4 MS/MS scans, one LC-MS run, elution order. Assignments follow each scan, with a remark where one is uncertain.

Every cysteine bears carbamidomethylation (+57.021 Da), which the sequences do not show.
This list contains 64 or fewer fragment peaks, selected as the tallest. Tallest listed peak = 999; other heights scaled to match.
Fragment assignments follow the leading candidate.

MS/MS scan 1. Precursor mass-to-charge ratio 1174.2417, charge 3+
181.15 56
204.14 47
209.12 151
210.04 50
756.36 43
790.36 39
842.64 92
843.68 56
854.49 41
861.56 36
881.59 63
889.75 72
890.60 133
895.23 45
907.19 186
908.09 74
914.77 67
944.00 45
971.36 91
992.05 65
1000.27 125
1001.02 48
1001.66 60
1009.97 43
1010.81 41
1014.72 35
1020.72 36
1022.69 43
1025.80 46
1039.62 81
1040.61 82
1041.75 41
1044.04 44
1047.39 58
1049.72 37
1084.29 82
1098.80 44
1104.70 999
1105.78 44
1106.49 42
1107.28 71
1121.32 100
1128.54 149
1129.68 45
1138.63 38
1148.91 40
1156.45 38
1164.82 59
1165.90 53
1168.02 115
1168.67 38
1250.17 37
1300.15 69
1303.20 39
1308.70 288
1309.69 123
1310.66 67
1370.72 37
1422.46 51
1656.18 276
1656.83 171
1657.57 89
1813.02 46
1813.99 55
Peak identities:
- y7, 756.36
- y17²⁺, 907.19
- y24²⁺, 1300.15
- y31²⁺, 1656.18
- y31³⁺, 1104.70
- y32³⁺, 1128.54
- b2, 209.12
- b11, 1121.32
- b15²⁺, 790.36
- b16²⁺, 854.49
- y10-NH3, 1084.29
- prec-H2O³⁺, 1168.02
Peptide: HAPGVSKEDAEEQ[Deamidated]TVKPGPEEAMSEEGKVPLSR picked at isotope +1
Estimated probability: 0.55
Other contenders: HAPGVSKEDAEEQTVKPGPEEAMSEEGKVPLSR picked at isotope +2 (0.25)
Taxon: Mus musculus

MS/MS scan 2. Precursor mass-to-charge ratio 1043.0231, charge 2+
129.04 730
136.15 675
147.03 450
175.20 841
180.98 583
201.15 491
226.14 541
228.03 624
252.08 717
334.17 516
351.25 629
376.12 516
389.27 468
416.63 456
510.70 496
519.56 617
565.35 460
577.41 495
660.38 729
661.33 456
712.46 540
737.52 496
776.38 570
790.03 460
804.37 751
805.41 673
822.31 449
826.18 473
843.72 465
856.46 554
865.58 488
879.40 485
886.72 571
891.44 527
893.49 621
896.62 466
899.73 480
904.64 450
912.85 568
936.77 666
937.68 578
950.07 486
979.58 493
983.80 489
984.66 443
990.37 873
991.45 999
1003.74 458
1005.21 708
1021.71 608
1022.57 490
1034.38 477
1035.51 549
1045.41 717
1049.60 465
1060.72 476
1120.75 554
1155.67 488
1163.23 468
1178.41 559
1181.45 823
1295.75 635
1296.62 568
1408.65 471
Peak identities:
- y1, 175.20
- y6, 660.38
- y10, 1181.45
- y11, 1295.75
- y12, 1408.65
- b1, 180.98
- b2, 252.08
- b3, 351.25
- b8, 904.64
- prec-H2O²⁺, 1034.38
- imm(Y), 136.15
- y11 M+1, 1296.62
Peptide: [Carbamyl]-HAVVNLINYQDDAELATR
Estimated probability: 0.40

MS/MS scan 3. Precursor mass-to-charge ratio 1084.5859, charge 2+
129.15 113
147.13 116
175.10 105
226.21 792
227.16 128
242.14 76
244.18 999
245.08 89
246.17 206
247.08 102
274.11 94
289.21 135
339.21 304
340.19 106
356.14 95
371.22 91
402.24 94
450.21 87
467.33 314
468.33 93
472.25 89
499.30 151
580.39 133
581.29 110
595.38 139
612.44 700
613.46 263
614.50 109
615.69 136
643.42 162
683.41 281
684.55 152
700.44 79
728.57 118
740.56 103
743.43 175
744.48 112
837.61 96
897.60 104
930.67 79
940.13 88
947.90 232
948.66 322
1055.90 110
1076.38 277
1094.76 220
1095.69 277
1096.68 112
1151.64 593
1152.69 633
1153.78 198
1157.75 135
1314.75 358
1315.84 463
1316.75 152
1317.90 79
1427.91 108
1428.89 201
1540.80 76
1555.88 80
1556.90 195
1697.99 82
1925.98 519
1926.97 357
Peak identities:
- y1, 175.10
- y2, 289.21
- y3, 402.24
- y6, 683.41
- y8, 897.60
- y10, 1095.69
- y11, 1152.69
- y12, 1315.84
- y13, 1428.89
- b2, 274.11
- b3, 371.22
- b4, 499.30
- b6, 740.56
- a2, 246.17
- b5-NH3 or y5-NH3, 595.38
- y5 or b5, 612.44
- y14 or b14, 1556.90
- y6 M+1, 684.55
- y10 M+1, 1096.68
- y11 M+1, 1153.78
- y12 M+1, 1316.75
Peptide: CLPQIQLYGPTN[Deamidated]VAPIINR
Estimated probability: 0.70
Other contenders: CLPQIQ[Deamidated]LYGPTNVAPIINR (0.05)

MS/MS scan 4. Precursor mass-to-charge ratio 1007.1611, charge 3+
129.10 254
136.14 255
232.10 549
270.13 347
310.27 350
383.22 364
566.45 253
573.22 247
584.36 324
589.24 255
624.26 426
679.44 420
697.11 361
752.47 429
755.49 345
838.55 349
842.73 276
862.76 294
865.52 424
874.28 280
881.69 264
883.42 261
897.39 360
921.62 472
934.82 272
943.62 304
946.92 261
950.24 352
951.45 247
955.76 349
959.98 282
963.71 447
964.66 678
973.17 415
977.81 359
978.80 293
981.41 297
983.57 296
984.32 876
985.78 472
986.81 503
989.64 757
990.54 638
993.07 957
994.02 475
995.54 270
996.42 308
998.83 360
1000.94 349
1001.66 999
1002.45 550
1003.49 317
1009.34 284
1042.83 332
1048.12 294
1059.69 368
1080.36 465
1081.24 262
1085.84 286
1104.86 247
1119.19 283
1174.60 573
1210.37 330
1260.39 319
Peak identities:
- y2, 232.10
- y5, 589.24
- y6, 752.47
- y7, 865.52
- y9, 1059.69
- y10, 1174.60
- y15²⁺, 881.69
- y18²⁺, 1080.36
- y21²⁺, 1260.39
- y22³⁺, 883.42
- y23³⁺, 921.62
- y24³⁺, 959.98
- b9²⁺, 573.22
- b14²⁺, 874.28
- b17²⁺, 1009.34
- b16²⁺ or b8-NH3, 981.41
- imm(Y), 136.14
Peptide: [Carbamyl]-VDDKVNFHFILFNNVDGHLYELDGR
Estimated probability: 0.55
Other contenders: VDDK[Carbamyl]VNFHFILFNNVDGHLYELDGR (0.05)

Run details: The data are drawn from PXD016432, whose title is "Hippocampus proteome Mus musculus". This one is from Mus musculus. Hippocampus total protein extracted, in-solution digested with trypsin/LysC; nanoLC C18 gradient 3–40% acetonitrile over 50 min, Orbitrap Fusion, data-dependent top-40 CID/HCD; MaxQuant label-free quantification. Enzyme used for proteolysis: trypsin. Fragmentation: HCD; instrument: Orbitrap Fusion ETD. Fragment masses are of low resolution, good to about 0.5 m/z.